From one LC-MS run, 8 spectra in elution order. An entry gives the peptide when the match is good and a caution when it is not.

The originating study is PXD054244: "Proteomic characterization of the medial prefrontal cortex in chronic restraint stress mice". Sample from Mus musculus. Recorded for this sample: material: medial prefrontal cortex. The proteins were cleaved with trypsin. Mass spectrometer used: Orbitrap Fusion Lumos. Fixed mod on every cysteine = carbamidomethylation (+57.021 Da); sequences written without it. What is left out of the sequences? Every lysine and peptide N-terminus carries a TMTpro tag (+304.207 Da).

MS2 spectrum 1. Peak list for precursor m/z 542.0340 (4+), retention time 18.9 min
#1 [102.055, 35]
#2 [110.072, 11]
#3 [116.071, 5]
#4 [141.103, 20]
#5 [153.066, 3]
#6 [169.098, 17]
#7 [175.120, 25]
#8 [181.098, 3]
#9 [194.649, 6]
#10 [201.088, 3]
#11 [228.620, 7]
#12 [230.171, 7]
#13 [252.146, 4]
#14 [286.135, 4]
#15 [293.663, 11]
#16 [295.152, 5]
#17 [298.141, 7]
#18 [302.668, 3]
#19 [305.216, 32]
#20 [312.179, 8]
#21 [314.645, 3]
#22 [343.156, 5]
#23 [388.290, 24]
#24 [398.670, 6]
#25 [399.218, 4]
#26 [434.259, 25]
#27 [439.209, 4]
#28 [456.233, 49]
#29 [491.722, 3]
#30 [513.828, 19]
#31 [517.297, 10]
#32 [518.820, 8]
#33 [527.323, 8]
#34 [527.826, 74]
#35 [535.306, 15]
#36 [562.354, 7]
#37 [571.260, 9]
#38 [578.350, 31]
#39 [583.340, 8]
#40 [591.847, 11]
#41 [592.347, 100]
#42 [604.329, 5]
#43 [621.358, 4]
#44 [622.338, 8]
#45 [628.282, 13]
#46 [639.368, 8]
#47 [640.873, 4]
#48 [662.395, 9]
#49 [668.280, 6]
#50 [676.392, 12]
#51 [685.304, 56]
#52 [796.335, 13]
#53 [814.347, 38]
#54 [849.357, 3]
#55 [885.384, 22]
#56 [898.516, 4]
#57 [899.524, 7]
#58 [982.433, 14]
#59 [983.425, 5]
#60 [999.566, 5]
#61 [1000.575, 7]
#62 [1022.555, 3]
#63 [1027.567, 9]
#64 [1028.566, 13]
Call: ETSKEPAEGGDGSHR
Confidence: firm, 99%
Alternative assignments: none in contention
Modified residues: only the fixed ones
Molecular formula: C77[13C]14H147N23[15N]4O33
Monoisotopic mass: 2164.1006 Da
Assignments:
| m/z | ion |
|---|---|
| 102.055 | imm. E |
| 110.072 | imm. H |
| 141.103 | internal PA-CO |
| 169.098 | internal PA |
| 175.120 | y1 |
| 201.088 | internal AE |
| 228.620 | y4++ |
| 286.135 | y5++ |
| 295.152 | y2-NH3 |
| 298.141 | internal EPA |
| 305.216 | whole tag |
| 312.179 | y2 |
| 314.645 | y6++ |
| 343.156 | y7++ |
| 398.670 | y8-H2O++ |
| 434.259 | b1 |
| 439.209 | y4-NH3 |
| 456.233 | y4 |
| 491.722 | y10++ |
| 517.297 | b2-H2O |
| 518.820 | b4-H2O++ |
| 527.826 | b4++ |
| 535.306 | b2 |
| 562.354 | internal KE |
| 571.260 | y5 |
| 583.340 | b5-H2O++ |
| 592.347 | b5++ |
| 604.329 | b3-H2O |
| 622.338 | b3 |
| 628.282 | y6 |
| 640.873 | b6++ |
| 668.280 | y7-NH3 |
| 676.392 | b7++ |
| 685.304 | y7 |
| 796.335 | y8-H2O |
| 814.347 | y8 |
| 885.384 | y9 |
| 982.433 | y10 |

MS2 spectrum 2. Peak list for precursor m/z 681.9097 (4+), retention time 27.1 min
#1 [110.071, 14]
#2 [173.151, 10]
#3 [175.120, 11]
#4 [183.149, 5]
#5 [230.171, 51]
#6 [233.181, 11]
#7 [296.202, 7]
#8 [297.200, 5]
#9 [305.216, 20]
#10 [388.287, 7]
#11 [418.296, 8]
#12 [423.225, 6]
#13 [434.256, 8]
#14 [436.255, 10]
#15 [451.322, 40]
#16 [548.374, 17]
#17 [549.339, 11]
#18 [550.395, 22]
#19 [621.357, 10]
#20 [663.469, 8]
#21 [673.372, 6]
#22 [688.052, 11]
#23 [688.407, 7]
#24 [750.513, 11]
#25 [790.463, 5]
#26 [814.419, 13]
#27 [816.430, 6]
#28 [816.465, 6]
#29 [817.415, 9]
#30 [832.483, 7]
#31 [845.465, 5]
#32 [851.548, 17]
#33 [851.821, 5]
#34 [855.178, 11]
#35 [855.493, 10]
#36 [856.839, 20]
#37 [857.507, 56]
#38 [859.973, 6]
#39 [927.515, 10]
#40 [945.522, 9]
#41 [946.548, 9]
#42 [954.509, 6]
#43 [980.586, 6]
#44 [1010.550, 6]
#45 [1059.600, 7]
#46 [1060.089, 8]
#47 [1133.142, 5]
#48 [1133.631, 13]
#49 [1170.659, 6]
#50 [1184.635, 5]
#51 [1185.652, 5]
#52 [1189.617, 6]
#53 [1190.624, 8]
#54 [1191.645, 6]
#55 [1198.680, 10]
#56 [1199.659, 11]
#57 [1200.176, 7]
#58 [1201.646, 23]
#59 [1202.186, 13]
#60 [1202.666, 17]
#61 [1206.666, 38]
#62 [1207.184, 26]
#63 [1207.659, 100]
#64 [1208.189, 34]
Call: EKSETEKETSLVK
Confidence: good, 90%
Alternative assignments: none in contention
Modified residues: only the fixed ones
Molecular formula: C95[13C]28H210N20[15N]8O38
Monoisotopic mass: 2723.6063 Da
Assignments:
| m/z | ion |
|---|---|
| 434.256 | b1 |
| 451.322 | y1 |
| 550.395 | y2 |
| 663.469 | y3 |
| 688.052 | b10+++ |
| 750.513 | y4 |
| 851.548 | y5 |
| 980.586 | y6 |

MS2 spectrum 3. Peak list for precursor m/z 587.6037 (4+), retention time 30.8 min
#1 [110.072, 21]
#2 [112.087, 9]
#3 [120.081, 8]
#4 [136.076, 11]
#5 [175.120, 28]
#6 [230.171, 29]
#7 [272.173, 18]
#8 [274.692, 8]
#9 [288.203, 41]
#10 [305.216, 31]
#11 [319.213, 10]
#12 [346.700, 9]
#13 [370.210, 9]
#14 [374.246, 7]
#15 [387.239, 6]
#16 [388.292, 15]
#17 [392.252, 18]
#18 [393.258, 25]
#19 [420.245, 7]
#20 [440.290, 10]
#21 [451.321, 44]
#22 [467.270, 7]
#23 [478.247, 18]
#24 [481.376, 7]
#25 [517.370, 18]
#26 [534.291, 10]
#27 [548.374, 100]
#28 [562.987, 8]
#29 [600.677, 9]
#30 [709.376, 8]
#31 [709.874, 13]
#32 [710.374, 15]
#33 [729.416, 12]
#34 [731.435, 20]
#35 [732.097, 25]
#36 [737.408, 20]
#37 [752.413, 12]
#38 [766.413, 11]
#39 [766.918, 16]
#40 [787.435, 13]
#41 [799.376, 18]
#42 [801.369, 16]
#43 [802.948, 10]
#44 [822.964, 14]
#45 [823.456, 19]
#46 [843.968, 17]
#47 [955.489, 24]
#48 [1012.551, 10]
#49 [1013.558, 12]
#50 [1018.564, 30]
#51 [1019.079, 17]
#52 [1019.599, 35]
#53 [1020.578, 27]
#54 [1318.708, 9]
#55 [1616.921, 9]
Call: YRDTDGKELLPK
Confidence: firm, 99%
Alternative assignments: none in contention
Modified residues: only the fixed ones
Molecular formula: C87[13C]21H178N20[15N]6O30
Monoisotopic mass: 2346.3729 Da
Assignments:
| m/z | ion |
|---|---|
| 112.087 | imm. R-NH3 |
| 136.076 | imm. Y |
| 274.692 | y2++ |
| 305.216 | whole tag |
| 370.210 | b3++ |
| 440.290 | a1 |
| 451.321 | y1 |
| 478.247 | b5++ |
| 548.374 | y2 |
| 562.987 | b9+++ |
| 600.677 | b10+++ |
| 787.435 | b8++ |
| 843.968 | b9++ |
| 955.489 | b5 |

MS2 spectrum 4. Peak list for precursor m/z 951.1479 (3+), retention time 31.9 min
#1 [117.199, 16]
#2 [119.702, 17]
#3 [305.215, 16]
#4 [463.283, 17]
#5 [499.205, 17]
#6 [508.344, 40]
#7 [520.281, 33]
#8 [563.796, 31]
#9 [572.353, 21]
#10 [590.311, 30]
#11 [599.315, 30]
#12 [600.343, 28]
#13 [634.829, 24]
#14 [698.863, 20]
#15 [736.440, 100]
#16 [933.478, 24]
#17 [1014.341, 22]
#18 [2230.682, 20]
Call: SAHGPLGDSAAAGPGGDTEYPMGK
Confidence: good, 90%
Alternative assignments: none in contention
Modified residues: only the fixed ones
Molecular formula: C110[13C]14H193N29[15N]4O41S
Monoisotopic mass: 2850.4104 Da
Assignments:
| m/z | ion |
|---|---|
| 305.215 | whole tag |
| 463.283 | b2 |
| 508.344 | y2 |
| 520.281 | b8++ |
| 563.796 | b9++ |
| 572.353 | a3 |
| 590.311 | b10-H2O++ |
| 599.315 | b10++ |
| 600.343 | b3 |
| 634.829 | b11++ |
| 698.863 | b13++ |
| 736.440 | y4 |

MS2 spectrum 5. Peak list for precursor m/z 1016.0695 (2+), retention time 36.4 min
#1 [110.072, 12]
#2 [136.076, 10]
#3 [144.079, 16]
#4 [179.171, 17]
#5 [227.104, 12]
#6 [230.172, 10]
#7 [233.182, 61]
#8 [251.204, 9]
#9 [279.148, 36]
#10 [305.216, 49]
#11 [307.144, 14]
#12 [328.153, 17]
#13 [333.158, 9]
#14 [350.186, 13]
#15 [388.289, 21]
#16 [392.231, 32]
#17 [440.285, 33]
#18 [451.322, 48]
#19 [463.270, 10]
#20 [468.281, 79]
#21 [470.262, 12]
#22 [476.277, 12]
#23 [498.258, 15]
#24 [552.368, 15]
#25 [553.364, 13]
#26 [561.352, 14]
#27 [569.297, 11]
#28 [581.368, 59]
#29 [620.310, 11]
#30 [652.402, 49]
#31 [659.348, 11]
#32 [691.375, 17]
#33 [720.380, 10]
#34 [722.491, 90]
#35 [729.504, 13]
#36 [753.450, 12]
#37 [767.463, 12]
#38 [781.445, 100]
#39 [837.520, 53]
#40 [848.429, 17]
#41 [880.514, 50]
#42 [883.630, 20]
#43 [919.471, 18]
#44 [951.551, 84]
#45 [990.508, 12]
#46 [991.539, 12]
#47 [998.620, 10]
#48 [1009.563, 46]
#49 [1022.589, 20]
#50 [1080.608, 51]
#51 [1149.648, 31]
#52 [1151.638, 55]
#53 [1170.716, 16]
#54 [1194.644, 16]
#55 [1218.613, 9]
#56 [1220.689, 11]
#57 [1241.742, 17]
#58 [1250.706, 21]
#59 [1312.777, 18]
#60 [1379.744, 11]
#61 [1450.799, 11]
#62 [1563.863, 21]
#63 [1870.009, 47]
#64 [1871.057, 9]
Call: YLEQLAEATQEK
Confidence: tentative, 40%
Alternative assignments: YLEQLAAETQEK (speculative, 35%)
The peaks leave doubt about the order of one residue pair.
Assignments (first sequence):
| m/z | ion |
|---|---|
| 136.076 | imm. Y |
| 305.216 | whole tag |
| 440.285 | a1 |
| 451.322 | y1 |
| 468.281 | b1 |
| 553.364 | a2 |
| 581.368 | b2 |
| 880.514 | y5 |
| 951.551 | b5 |
| 991.539 | y6-H2O |
| 1009.563 | y6 |
| 1022.589 | b6 |
| 1080.608 | y7 |
| 1151.638 | b7 |
| 1450.799 | y10 |
| 1563.863 | y11 |

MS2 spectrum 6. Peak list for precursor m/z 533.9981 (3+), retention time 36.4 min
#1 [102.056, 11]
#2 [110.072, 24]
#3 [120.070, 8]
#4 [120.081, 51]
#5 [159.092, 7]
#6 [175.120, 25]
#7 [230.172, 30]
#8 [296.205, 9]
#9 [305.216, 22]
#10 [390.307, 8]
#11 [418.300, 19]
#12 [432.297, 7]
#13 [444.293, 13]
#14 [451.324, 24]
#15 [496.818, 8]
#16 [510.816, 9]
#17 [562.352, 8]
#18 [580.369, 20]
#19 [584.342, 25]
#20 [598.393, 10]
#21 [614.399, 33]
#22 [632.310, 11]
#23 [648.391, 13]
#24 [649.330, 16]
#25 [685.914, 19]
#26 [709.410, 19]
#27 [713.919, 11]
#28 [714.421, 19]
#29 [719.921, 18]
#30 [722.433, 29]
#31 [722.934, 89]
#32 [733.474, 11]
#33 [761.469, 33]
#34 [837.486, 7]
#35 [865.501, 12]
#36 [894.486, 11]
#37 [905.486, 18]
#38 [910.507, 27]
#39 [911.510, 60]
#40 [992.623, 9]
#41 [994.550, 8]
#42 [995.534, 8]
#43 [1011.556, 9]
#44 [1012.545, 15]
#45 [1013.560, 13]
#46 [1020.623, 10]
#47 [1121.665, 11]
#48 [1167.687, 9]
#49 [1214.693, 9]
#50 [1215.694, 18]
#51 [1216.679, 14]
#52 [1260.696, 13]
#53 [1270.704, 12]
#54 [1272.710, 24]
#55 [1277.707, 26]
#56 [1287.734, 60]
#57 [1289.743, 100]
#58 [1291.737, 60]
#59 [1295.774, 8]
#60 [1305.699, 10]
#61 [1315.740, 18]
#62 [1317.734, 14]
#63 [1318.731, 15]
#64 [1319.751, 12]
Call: RLGFLEEK
Confidence: good, 90%
Alternative assignments: none in contention
Modified residues: only the fixed ones
Molecular formula: C61[13C]14H124N14[15N]4O19
Monoisotopic mass: 1598.9641 Da
Assignments:
| m/z | ion |
|---|---|
| 102.056 | imm. E |
| 120.081 | imm. F |
| 305.216 | whole tag |
| 451.324 | y1 |
| 510.816 | b6++ |
| 562.352 | y2-H2O |
| 580.369 | y2 |
| 614.399 | b3-NH3 |
| 709.410 | y3 |
| 761.469 | b4-NH3 |
| 1020.623 | b6 |
| 1121.665 | y7-H2O |

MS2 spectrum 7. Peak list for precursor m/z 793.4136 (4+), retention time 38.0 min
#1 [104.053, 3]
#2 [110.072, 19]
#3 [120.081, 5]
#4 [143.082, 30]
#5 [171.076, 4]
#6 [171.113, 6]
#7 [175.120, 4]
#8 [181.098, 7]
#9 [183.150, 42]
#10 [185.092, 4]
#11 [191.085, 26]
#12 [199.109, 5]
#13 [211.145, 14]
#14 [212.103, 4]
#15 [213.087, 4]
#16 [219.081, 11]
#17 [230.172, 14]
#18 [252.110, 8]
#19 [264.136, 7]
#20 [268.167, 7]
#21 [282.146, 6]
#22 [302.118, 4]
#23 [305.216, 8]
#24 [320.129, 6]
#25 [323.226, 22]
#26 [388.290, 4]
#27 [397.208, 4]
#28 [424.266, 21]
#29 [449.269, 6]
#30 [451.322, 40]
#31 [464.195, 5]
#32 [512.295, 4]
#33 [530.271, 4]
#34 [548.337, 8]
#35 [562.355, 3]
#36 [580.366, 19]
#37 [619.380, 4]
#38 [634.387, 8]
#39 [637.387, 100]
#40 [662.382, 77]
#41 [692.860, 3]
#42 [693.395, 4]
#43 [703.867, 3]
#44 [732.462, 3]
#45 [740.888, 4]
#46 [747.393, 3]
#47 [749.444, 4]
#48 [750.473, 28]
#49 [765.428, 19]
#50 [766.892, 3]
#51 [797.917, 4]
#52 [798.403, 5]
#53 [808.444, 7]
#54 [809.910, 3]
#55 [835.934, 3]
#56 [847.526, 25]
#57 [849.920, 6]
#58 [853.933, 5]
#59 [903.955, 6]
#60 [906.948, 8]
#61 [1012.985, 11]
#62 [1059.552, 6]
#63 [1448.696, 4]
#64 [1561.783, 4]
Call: SMTSSFLSSSEIHNPDPTTPLGEK
Confidence: good, 90%
Alternative assignments: none in contention
Modified residues: only the fixed ones
Molecular formula: C125[13C]14H222N30[15N]4O47S
Monoisotopic mass: 3169.6098 Da
Assignments:
| m/z | ion |
|---|---|
| 104.053 | imm. M |
| 110.072 | imm. H |
| 120.081 | imm. F |
| 171.113 | internal LG |
| 181.098 | internal PT-H2O |
| 183.150 | internal PL-CO |
| 185.092 | internal PD-CO |
| 199.109 | internal PT |
| 211.145 | internal PL |
| 212.103 | internal NP |
| 213.087 | internal PD |
| 252.110 | internal HN |
| 268.167 | internal PLG |
| 302.118 | internal MTS-H2O |
| 305.216 | whole tag |
| 320.129 | internal MTS |
| 397.208 | internal PTTP |
| 424.266 | y5++ |
| 451.322 | y1 |
| 562.355 | y2-H2O |
| 580.366 | y2 |
| 619.380 | y3-H2O |
| 637.387 | y3 |
| 732.462 | y4-H2O |
| 750.473 | y4 |
| 798.403 | b5 |
| 847.526 | y5 |
| 849.920 | b13++ |
| 906.948 | b14++ |
| 1012.985 | b16++ |
| 1448.696 | b11 |
| 1561.783 | b12 |

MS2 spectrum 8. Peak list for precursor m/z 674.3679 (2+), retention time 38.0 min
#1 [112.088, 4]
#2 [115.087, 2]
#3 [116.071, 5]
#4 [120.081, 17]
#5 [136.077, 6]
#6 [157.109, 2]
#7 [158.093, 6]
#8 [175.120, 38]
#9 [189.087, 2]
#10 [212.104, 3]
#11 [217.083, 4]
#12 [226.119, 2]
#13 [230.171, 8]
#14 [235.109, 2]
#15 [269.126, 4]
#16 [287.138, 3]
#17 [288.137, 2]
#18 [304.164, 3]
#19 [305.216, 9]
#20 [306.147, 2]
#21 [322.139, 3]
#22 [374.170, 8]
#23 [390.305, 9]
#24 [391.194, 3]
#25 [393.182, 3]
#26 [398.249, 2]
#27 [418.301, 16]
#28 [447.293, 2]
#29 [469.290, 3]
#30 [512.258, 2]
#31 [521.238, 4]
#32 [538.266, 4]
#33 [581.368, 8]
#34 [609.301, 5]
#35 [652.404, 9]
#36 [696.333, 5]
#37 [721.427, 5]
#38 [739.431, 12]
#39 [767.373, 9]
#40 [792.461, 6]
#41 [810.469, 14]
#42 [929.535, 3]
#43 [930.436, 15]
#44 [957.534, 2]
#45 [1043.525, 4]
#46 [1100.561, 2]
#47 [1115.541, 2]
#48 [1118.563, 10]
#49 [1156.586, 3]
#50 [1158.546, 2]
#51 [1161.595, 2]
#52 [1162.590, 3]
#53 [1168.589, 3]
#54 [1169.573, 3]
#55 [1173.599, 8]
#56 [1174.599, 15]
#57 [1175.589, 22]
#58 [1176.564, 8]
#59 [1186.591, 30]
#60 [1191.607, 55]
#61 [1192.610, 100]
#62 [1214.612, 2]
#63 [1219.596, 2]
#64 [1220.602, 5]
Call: LYASAFSER
Confidence: firm, 99%
Alternative assignments: none in contention
Modified residues: only the fixed ones
Molecular formula: C55[13C]7H95N13[15N]2O18
Monoisotopic mass: 1346.7155 Da
Assignments:
| m/z | ion |
|---|---|
| 112.088 | imm. R-NH3 |
| 120.081 | imm. F |
| 136.077 | imm. Y |
| 157.109 | y1-H2O |
| 158.093 | y1-NH3 |
| 175.120 | y1 |
| 287.138 | y2-NH3 |
| 288.137 | internal SAF-H2O |
| 304.164 | y2 |
| 305.216 | whole tag |
| 306.147 | internal SAF |
| 322.139 | internal YAS |
| 374.170 | y3-NH3 |
| 390.305 | a1 |
| 391.194 | y3 |
| 393.182 | internal YASA |
| 418.301 | b1 |
| 521.238 | y4-NH3 |
| 538.266 | y4 |
| 581.368 | b2 |
| 609.301 | y5 |
| 652.404 | b3 |
| 696.333 | y6 |
| 721.427 | b4-H2O |
| 739.431 | b4 |
| 767.373 | y7 |
| 792.461 | b5-H2O |
| 810.469 | b5 |
| 930.436 | y8 |
| 957.534 | b6 |
| 1173.599 | b8 |